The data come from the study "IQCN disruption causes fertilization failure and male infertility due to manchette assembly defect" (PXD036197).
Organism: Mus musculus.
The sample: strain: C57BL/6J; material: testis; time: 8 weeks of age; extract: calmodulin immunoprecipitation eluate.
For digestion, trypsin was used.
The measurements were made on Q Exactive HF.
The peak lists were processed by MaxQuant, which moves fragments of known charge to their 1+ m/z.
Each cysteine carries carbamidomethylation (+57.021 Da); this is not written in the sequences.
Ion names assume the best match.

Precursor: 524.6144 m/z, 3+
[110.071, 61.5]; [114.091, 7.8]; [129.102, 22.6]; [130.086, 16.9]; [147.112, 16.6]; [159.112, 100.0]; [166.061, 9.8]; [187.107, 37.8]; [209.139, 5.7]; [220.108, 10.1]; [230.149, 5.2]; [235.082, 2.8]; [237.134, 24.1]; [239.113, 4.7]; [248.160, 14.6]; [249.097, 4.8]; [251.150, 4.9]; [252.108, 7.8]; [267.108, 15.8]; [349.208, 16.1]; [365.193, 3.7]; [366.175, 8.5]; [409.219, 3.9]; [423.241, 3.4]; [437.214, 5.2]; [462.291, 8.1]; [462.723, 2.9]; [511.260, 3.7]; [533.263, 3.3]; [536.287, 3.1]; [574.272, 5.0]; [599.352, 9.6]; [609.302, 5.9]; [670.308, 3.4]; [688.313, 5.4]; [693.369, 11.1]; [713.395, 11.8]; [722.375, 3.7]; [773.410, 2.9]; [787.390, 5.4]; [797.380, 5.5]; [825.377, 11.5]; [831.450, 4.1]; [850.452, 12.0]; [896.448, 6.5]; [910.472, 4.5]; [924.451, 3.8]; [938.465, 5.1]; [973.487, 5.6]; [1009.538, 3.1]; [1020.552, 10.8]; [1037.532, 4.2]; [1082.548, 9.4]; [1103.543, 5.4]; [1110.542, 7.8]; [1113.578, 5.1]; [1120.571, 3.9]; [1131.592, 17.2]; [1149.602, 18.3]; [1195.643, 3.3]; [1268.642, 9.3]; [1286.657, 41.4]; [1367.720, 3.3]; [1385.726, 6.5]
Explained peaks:
147.112	y1
248.160	y2
349.208	y3
462.291	y4
599.352	y5
713.395	y6
850.452	y7
1020.552	y9
1149.602	y10
1286.657	y11
1385.726	y12
693.369	y12²⁺
187.107	b2
609.302	b6
722.375	b7
973.487	b9
1110.542	b10
129.102	y1-H2O
130.086	y1-NH3
230.149	y2-H2O
1131.592	y10-H2O
1268.642	y11-H2O
1367.720	y12-H2O
159.112	a2
1082.548	a10
209.139	internal VH-CO
237.134	internal VH
239.113	internal HE-CO
249.097	internal HE-H2O
251.150	internal LH
252.108	internal HN
267.108	internal HE
365.193	internal LHN
366.175	internal VHE
437.214	internal HEGL
110.071	Imm-H
Top hit: SVVHEGLHNHLTTK (0.99)
PTMs: none | Monoisotopic mass: 1570.8216 Da | Error: -0.1 ppm | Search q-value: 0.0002 | Measured neutral mass: 1570.821 Da